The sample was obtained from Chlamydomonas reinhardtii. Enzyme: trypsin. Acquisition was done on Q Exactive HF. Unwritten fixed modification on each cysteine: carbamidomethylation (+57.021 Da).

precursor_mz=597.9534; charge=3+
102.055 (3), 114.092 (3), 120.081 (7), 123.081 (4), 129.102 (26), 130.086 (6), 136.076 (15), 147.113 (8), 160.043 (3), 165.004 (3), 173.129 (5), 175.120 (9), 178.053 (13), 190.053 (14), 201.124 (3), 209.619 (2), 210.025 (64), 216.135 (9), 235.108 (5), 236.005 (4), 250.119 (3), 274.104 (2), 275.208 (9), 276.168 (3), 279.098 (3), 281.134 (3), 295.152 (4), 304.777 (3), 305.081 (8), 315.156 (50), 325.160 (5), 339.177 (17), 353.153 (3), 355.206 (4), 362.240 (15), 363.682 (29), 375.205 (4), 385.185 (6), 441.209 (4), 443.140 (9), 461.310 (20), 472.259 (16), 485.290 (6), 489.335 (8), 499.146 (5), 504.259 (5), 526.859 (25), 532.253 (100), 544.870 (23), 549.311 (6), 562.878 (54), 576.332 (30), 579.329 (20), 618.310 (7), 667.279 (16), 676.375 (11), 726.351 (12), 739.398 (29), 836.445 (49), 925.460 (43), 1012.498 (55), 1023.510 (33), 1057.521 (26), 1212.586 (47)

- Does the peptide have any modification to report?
  Yes, the peptide bears acetylation on the N-terminus and oxidation on M1.

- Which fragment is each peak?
  147.113 [y1 +K], 275.208 [y2 +K], 362.240 [y3 +S], 461.310 [y4 +V], 576.332 [y5 +D], 739.398 [y6 +Y], 925.460 [y8 +GE], 1012.498 [y9 +S], 190.053 [b1 +[+42.0106]-M[+15.9949]], 305.081 [b2 +D], 667.279 [b5 +FKS], 129.102 [y1-H2O], 130.086 [y1-NH3], 274.104 [int. SGE], 102.055 [imm. E], 120.081 [imm. F], 136.076 [imm. Y]

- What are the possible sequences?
  [+42.0106]-M[+15.9949]DFKSISGEYDVSKK - 0.99

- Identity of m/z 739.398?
  Identity of m/z 739.398: y6 - the last 6 residues (YDVSKK), charge 1+.